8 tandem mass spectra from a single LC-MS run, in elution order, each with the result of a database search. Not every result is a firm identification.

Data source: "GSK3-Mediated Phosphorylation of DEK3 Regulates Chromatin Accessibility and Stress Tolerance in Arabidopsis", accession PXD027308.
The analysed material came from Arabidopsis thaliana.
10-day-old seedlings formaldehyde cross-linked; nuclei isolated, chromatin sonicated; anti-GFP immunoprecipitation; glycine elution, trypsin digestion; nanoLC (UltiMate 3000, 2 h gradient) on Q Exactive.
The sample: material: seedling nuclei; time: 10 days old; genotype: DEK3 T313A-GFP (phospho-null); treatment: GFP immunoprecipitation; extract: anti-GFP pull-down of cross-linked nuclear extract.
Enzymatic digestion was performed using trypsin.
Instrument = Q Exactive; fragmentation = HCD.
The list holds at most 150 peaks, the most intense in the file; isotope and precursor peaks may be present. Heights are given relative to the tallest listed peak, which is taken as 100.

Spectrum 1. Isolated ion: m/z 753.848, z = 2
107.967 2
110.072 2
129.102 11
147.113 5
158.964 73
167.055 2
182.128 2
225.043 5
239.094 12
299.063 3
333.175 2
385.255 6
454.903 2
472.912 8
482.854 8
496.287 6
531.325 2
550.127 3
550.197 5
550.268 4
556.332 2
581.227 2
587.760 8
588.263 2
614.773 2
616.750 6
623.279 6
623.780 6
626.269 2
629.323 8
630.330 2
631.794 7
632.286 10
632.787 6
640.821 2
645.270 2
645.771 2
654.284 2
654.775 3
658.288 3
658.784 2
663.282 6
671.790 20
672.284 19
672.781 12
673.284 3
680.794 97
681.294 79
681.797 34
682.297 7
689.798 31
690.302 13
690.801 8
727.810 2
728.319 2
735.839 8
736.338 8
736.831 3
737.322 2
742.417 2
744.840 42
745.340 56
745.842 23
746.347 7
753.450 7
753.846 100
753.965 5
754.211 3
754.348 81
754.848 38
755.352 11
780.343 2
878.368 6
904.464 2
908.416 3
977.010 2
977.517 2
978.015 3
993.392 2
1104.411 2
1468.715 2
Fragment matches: 147.113 y1 +K; 333.175 y3 +AD; 878.368 y7; 993.392 y8 +D; 654.284 y11++ +GKE; 689.798 y12++ +A; 385.255 b4; 629.323 b6 +ED; 742.417 b7 +I; 587.760 b10++ +QHE[Cation:Ca]; 623.279 b11++ +A; 680.794 b12++ +D; 129.102 y1-H2O; 645.270 y11-H2O++; 182.128 b2-H2O; 496.287 b5-H2O; 614.773 b11-NH3++; 671.790 b12-H2O++; 744.840 precursor-H2O++; 745.340 precursor-NH3++; 753.846 precursor++; 110.072 immonium H; 588.263 b10++ isotope; 623.780 b11++ isotope; 630.330 b6 isotope; 645.771 y11-H2O++ isotope; 681.294 b12++ isotope; 681.797 b12++ 2nd isotope; 682.297 b12++ 3rd isotope; 690.302 y12++ isotope; 690.801 y12++ 2nd isotope; 745.842 precursor-NH3++ isotope; 746.347 precursor-NH3++ 2nd isotope; 754.348 precursor++ isotope; 754.848 precursor++ 2nd isotope; 755.352 precursor++ 3rd isotope
Interpretation: KAGKEDIQHEADK and a calcium ion in place of two protons (+37.947 Da), position not fixed by the fragments
Estimated confidence: 90%
Other possibilities: nothing close

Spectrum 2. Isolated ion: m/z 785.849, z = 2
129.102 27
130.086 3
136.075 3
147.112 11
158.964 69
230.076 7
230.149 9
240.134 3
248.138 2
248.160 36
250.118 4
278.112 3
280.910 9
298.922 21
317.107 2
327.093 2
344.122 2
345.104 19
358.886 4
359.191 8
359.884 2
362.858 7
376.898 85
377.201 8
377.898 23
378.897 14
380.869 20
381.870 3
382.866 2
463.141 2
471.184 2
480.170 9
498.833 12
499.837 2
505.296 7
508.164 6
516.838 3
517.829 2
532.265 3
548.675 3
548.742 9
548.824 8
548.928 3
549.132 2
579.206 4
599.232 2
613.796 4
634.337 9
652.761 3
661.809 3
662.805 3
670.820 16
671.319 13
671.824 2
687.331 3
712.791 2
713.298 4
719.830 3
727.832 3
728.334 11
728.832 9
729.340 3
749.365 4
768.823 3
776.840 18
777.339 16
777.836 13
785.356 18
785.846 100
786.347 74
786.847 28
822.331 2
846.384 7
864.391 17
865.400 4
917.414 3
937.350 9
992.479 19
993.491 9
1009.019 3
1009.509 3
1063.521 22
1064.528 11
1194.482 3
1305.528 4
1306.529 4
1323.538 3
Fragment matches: 147.112 y1 +K; 248.160 y2 +T; 377.201 y3 +E; 505.296 y4 +K; 634.337 y5 +E; 749.365 y6 +D; 864.391 y7 +D; 992.479 y8 +K; 1063.521 y9 +A; 532.265 y9++; 613.796 y10++ +Y; 728.334 y12++ +NN[Deamidated]; 230.076 b2 +DN; 345.104 b3 +N[Deamidated]; 508.164 b4 +Y; 579.206 b5 +A; 822.331 b7 +KD; 937.350 b8 +D; 1194.482 b10 +EK; 1323.538 b11 +E; 712.791 b12++ +T; 129.102 y1-H2O; 130.086 y1-NH3; 230.149 y2-H2O; 359.191 y3-H2O; 846.384 y7-H2O; 327.093 b3-H2O; 1305.528 b11-H2O; 317.107 a3; 480.170 a4; 776.840 precursor-H2O++; 785.846 precursor++; 136.075 immonium Y; 713.298 b12++ isotope; 728.832 y12++ isotope; 729.340 y12++ 2nd isotope; 777.339 precursor-H2O++ isotope; 777.836 precursor-H2O++ 2nd isotope; 786.347 precursor++ isotope; 786.847 precursor++ 2nd isotope; 865.400 y7 isotope; 993.491 y8 isotope; 1064.528 y9 isotope; 1306.529 b11-H2O isotope
Interpretation: DNN[Deamidated]YAKDDEKETK
Estimated confidence: 65%
Other possibilities: DN[Deamidated]NYAKDDEKETK (35%)
Too few site-determining ions to place the modification firmly.

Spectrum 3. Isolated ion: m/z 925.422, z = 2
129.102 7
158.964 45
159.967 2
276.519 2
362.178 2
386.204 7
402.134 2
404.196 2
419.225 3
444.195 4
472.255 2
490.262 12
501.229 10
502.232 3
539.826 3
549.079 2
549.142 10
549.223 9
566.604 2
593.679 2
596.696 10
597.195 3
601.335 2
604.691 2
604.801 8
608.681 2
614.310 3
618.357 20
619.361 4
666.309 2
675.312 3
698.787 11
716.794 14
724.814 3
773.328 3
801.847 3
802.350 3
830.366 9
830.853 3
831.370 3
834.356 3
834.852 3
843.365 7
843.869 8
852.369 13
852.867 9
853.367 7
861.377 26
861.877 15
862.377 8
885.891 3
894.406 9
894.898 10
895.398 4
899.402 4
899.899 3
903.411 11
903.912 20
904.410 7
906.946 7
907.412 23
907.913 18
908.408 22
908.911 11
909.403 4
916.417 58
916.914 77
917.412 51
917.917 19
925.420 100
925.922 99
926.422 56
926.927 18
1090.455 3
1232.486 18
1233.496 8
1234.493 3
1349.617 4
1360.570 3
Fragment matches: 419.225 y4; 490.262 y5 +A; 618.357 y6 +K; 1349.617 y12; 675.312 y12++; 861.377 y15++ +KED; 386.204 b4; 501.229 b5 +D; 614.310 b6 +I; 1232.486 b11; 1360.570 b12 +K; 773.328 b14++ +AN; 801.847 b15++ +G; 852.369 b16++ +T; 129.102 y1-H2O; 472.255 y5-H2O; 601.335 y6-NH3; 1090.455 y10-H2O; 666.309 y12-H2O++; 843.365 b16-H2O++; 916.417 precursor-H2O++; 916.914 precursor-NH3++; 925.420 precursor++; 502.232 b5 isotope; 619.361 y6 isotope; 802.350 b15++ isotope; 843.869 b16-H2O++ isotope; 852.867 b16++ isotope; 853.367 b16++ 2nd isotope; 861.877 y15++ isotope; 862.377 y15++ 2nd isotope; 917.412 precursor-NH3++ isotope; 917.917 precursor-NH3++ 2nd isotope; 925.922 precursor++ isotope; 926.422 precursor++ 2nd isotope; 926.927 precursor++ 3rd isotope; 1233.496 b11 isotope; 1234.493 b11 2nd isotope
Interpretation: AGKEDIQHEADKANGTK and a calcium ion in place of two protons (+37.947 Da), position not fixed by the fragments
Estimated confidence: 90%
Other possibilities: nothing close

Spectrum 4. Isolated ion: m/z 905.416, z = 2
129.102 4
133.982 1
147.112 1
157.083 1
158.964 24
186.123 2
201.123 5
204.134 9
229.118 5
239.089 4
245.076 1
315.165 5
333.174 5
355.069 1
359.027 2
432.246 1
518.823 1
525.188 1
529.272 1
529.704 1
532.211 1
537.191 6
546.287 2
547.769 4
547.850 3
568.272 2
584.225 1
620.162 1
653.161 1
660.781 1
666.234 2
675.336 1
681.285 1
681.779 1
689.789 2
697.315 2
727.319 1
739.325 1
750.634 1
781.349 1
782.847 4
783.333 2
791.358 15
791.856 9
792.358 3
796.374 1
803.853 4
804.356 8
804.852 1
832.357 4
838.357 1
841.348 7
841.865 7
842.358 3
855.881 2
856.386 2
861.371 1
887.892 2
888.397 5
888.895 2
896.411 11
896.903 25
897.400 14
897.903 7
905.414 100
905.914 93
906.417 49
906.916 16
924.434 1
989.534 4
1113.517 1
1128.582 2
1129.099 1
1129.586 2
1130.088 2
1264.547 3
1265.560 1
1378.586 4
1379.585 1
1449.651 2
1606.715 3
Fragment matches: 147.112 y1 +K; 204.134 y2 +G; 333.174 y3 +E; 432.246 y4 +V; 546.287 y5 +N; 697.315 y6 +E[Cation:Na]; 796.374 y7 +V; 924.434 y8 +Q; 791.358 y14++; 855.881 y15++ +E; 229.118 b2 +VE; 1113.517 b10; 1264.547 b11 +E[Cation:Na]; 1378.586 b12 +N; 689.789 b12++; 739.325 b13++ +V; 1606.715 b14 +E; 803.853 b14++; 832.357 b15++ +G; 129.102 y1-H2O; 186.123 y2-H2O; 529.272 y5-NH3; 1449.651 y13-H2O; 782.847 y14-NH3++; 681.285 b12-NH3++; 201.123 a2; 315.165 a3; 896.411 precursor-H2O++; 896.903 precursor-NH3++; 905.414 precursor++; 245.076 int DE; 791.856 y14++ isotope; 792.358 y14++ 2nd isotope; 804.356 b14++ isotope; 804.852 b14++ 2nd isotope; 856.386 y15++ isotope; 897.400 precursor-NH3++ isotope; 897.903 precursor-NH3++ 2nd isotope; 905.914 precursor++ isotope; 906.417 precursor++ 2nd isotope; 906.916 precursor++ 3rd isotope; 1265.560 b11 isotope; 1379.585 b12 isotope
Interpretation: VENGDENKQVENVEGK + a sodium ion in place of a proton (+21.982 Da) (site open)
Estimated confidence: 90%
Other possibilities: nothing close

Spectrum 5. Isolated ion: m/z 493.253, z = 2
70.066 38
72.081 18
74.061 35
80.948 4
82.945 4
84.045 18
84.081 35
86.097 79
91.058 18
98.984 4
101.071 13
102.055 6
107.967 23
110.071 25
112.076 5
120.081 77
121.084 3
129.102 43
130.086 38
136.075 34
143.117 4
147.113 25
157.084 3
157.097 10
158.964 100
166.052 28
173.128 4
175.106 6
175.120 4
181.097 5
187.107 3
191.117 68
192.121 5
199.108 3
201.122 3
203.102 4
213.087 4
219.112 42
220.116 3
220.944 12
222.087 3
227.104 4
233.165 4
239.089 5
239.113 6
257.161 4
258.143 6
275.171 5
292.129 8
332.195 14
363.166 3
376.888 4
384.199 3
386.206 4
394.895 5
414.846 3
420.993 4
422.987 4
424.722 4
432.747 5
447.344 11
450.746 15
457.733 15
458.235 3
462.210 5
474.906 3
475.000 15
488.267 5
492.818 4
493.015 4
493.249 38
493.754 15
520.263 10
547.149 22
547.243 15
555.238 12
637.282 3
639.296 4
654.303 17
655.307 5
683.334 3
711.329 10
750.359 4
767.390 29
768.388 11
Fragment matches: 147.113 y1 +K; 275.171 y2 +Q; 555.238 y4 +E[Cation:Na]E; 654.303 y5 +V; 767.390 y6 +L; 384.199 y6++; 457.733 y7++ +F; 219.112 b2 +AF; 332.195 b3 +L; 711.329 b6 +VE[Cation:Na]E; 129.102 y1-H2O; 130.086 y1-NH3; 257.161 y2-H2O; 258.143 y2-NH3; 386.206 y3-H2O; 637.282 y5-NH3; 750.359 y6-NH3; 191.117 a2; 683.334 a6; 493.249 precursor++; 72.081 immonium V; 84.045 immonium E-H2O; 84.081 immonium K-NH3; 86.097 immonium L/I; 101.071 immonium Q; 102.055 immonium E; 120.081 immonium F; 121.084 immonium F isotope; 192.121 a2 isotope; 220.116 b2 isotope; 458.235 y7++ isotope; 493.754 precursor++ isotope; 655.307 y5 isotope; 768.388 y6 isotope
Interpretation: AFLVEEQK + a sodium ion in place of a proton (+21.982 Da) (site open)
Estimated confidence: 90%
Other possibilities: nothing close

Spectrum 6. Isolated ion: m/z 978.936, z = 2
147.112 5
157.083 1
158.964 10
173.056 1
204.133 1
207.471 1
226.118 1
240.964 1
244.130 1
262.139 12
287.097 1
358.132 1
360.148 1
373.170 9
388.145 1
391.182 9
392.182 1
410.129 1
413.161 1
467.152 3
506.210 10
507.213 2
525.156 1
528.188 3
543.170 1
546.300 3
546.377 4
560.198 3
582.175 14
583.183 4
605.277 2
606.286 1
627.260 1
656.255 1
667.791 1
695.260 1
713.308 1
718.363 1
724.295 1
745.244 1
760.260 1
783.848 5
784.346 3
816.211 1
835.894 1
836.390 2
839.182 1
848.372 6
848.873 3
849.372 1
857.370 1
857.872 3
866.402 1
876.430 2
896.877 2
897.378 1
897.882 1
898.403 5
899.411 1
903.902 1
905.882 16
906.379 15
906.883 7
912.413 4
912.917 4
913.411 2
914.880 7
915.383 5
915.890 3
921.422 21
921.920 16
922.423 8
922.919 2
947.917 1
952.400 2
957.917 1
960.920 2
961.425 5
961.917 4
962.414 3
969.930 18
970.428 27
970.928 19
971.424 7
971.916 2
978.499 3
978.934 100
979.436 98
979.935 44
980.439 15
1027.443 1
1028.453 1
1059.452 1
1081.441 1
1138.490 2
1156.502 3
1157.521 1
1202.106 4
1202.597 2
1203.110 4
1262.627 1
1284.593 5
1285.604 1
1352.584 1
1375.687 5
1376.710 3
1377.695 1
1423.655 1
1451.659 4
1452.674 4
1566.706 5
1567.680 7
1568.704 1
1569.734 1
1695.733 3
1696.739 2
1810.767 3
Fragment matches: 147.112 y1 +K; 262.139 y2 +D; 391.182 y3 +E; 506.210 y4 +D; 605.277 y5 +V; 718.363 y6 +L; 876.430 y8 +GT; 1375.687 y12; 1569.734 y14 +GD[Cation:Na]; 835.894 y15++ +T; 921.422 y17++ +GN; 173.056 b2 +DG; 287.097 b3 +N; 388.145 b4 +T; 582.175 b6 +GD[Cation:Na]; 695.260 b7 +I; 952.400 b9 +KE; 1081.441 b10 +E; 1352.584 b13 +GTL; 1451.659 b14 +V; 1566.706 b15 +D; 783.848 b15++; 1695.733 b16 +E; 848.372 b16++; 1810.767 b17 +D; 905.882 b17++; 244.130 y2-H2O; 373.170 y3-H2O; 912.413 y17-H2O++; 667.791 b13-H2O++; 896.877 b17-H2O++; 360.148 a4; 969.930 precursor-H2O++; 970.428 precursor-NH3++; 978.934 precursor++; 410.129 int NTGD[Cation:Na]; 392.182 y3 isotope; 507.213 y4 isotope; 583.183 b6 isotope; 606.286 y5 isotope; 784.346 b15++ isotope; 836.390 y15++ isotope; 848.873 b16++ isotope; 849.372 b16++ 2nd isotope; 897.378 b17-H2O++ isotope; 897.882 b17-H2O++ 2nd isotope; 906.379 b17++ isotope; 906.883 b17++ 2nd isotope; 912.917 y17-H2O++ isotope; 913.411 y17-H2O++ 2nd isotope; 921.920 y17++ isotope; 922.423 y17++ 2nd isotope; 922.919 y17++ 3rd isotope; 970.928 precursor-NH3++ isotope; 971.424 precursor-NH3++ 2nd isotope; 979.436 precursor++ isotope; 979.935 precursor++ 2nd isotope; 980.439 precursor++ 3rd isotope; 1452.674 b14 isotope; 1696.739 b16 isotope
Interpretation: DGNTGDIKEEGTLVDEDK with a sodium ion in place of a proton (+21.982 Da); the site is not settled
Estimated confidence: 90%
Other possibilities: nothing close

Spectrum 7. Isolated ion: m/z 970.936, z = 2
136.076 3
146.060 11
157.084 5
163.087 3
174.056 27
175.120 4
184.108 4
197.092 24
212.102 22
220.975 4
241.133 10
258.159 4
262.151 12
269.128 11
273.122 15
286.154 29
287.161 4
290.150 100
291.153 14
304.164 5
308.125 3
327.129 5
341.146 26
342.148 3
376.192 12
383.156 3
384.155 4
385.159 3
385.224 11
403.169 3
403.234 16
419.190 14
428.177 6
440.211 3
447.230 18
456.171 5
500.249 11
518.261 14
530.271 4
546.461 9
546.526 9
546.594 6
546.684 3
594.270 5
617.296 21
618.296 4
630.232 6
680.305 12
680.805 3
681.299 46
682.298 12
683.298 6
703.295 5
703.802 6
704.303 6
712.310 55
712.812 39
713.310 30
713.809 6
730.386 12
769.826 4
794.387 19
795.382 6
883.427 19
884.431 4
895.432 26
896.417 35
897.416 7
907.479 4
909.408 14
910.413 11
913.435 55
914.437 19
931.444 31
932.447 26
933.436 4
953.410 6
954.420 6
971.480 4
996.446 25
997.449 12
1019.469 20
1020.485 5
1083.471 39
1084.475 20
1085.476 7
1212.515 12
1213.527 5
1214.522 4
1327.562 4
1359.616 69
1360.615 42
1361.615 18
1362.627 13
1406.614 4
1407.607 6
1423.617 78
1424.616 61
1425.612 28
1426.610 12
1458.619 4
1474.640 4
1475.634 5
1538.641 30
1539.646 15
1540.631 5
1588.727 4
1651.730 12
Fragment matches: 175.120 y1 +R; 262.151 y2 +S; 376.192 y3 +N; 447.230 y4 +A; 594.270 y5 +M[Oxidation]; 681.299 y6 +S; 794.387 y7 +I; 909.408 y8 +D; 996.446 y9 +S; 1083.471 y10 +S; 1212.515 y11 +E; 1423.617 y13 +PN; 712.310 y13++; 1538.641 y14 +D; 769.826 y14++; 1651.730 y15 +L; 290.150 b2 +VW[Trp->Kynurenin]; 403.234 b3 +L; 518.261 b4 +D; 530.271 y5-CH4SO; 730.386 y7-CH4SO; 932.447 y9-CH4SO; 1019.469 y10-CH4SO; 1359.616 y13-CH4SO; 703.295 y13-H2O++; 703.802 y13-NH3++; 1474.640 y14-CH4SO; 385.224 b3-H2O; 500.249 b4-H2O; 184.108 int PN-CO; 212.102 int PN; 304.164 int W[Trp->Kynurenin]L; 327.129 int DPN; 341.146 int PNE; 419.190 int W[Trp->Kynurenin]LD; 428.177 int PNES; 440.211 int LDPN; 456.171 int DPNE; 630.232 int PNESSD; 291.153 b2 isotope; 342.148 int PNE isotope; 682.298 y6 isotope; 683.298 y6 2nd isotope; 704.303 y13-NH3++ isotope; 712.812 y13++ isotope; 713.310 y13++ 2nd isotope; 713.809 y13++ 3rd isotope; 910.413 y8 isotope; 997.449 y9 isotope; 1084.475 y10 isotope; 1085.476 y10 2nd isotope; 1213.527 y11 isotope; 1214.522 y11 2nd isotope; 1360.615 y13-CH4SO isotope; 1361.615 y13-CH4SO 2nd isotope; 1362.627 y13-CH4SO 3rd isotope; 1424.616 y13 isotope; 1425.612 y13 2nd isotope; 1426.610 y13 3rd isotope; 1475.634 y14-CH4SO isotope; 1539.646 y14 isotope
Interpretation: VW[Trp->Kynurenin]LDPNESSDISM[Oxidation]ANSR
Estimated confidence: 85%
Other possibilities: something else (15%)
Bond coverage: 14 of 16

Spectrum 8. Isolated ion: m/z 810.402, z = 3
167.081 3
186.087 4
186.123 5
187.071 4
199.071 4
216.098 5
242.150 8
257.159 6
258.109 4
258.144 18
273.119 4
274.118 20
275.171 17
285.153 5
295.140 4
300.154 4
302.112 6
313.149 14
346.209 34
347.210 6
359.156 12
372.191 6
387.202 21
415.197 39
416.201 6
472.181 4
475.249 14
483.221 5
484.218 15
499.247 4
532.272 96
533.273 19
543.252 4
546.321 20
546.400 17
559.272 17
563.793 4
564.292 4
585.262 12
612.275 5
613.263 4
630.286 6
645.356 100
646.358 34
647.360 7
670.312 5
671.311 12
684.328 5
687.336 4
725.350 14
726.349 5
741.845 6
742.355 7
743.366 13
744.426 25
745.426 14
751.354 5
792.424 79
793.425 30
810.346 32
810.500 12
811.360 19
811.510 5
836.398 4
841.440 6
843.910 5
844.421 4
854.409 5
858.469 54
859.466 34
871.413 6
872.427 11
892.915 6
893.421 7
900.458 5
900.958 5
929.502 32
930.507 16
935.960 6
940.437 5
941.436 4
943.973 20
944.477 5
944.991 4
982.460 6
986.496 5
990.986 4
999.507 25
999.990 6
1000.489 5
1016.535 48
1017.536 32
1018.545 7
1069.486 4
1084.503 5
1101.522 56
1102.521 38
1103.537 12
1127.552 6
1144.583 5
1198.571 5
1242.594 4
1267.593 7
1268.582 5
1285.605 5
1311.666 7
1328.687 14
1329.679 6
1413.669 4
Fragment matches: 275.171 y2 +QK; 346.209 y3 +A; 475.249 y4 +E; 532.272 y5 +G; 645.356 y6 +L; 744.426 y7 +V; 858.469 y8 +N; 929.502 y9 +A; 1016.535 y10 +S; 1144.583 y11 +Q; 1328.687 y13 +PS; 843.910 y16++ +KDD; 900.458 y17++ +L; 943.973 y18++ +S; 302.112 b3 +N[Ammonia-loss]GF; 415.197 b4 +I; 543.252 b5 +Q; 630.286 b6 +S; 743.366 b7 +L; 986.496 b9 +KD; 1101.522 b10 +D; 1198.571 b11 +P; 1285.605 b12 +S; 1413.669 b13 +Q; 892.915 b17++; 257.159 y2-H2O; 258.144 y2-NH3; 841.440 y8-NH3; 999.507 y10-NH3; 1127.552 y11-NH3; 563.793 y11-H2O++; 564.292 y11-NH3++; 1311.666 y13-NH3; 612.275 b6-H2O; 613.263 b6-NH3; 725.350 b7-H2O; 1084.503 b10-NH3; 1267.593 b12-H2O; 741.845 b14-H2O++; 1069.486 b21-NH3++; 274.118 a3; 387.202 a4; 186.087 int AN; 187.071 int GE; 216.098 int QS; 242.150 int IQ; 258.109 int GEA; 273.119 int SAN; 285.153 int ANV; 295.140 int PSQ-H2O; 300.154 int LGE; 313.149 int PSQ; 359.156 int KDD; 585.262 int PSQSAN; 347.210 y3 isotope; 416.201 b4 isotope; 533.273 y5 isotope; 646.358 y6 isotope; 647.360 y6 2nd isotope; 726.349 b7-H2O isotope; 745.426 y7 isotope; 859.466 y8 isotope; 893.421 b17++ isotope; 900.958 y17++ isotope; 930.507 y9 isotope; 944.477 y18++ isotope; 1017.536 y10 isotope; 1018.545 y10 2nd isotope; 1102.521 b10 isotope
Interpretation: N[Ammonia-loss]GFIQSLKDDPSQSANVLGEAQK
Estimated confidence: 70%
Other possibilities: something else (30%)